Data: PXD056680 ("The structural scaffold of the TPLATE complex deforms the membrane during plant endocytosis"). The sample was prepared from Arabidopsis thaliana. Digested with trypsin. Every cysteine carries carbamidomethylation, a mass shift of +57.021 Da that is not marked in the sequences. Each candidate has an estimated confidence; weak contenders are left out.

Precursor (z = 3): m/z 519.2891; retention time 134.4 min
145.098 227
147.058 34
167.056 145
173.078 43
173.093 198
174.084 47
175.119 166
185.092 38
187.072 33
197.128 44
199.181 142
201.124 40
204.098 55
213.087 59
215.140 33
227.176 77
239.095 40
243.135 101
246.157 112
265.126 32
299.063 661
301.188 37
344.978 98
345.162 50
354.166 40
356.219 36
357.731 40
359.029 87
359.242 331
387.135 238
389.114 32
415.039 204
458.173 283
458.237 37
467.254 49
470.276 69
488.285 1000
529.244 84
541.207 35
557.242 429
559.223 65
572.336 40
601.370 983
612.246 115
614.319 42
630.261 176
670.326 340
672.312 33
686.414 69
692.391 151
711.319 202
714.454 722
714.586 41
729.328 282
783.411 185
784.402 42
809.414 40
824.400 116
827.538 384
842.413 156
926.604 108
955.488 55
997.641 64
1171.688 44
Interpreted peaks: no assignments
Plausible peptides: not identified
Measured neutral mass: 1554.845 Da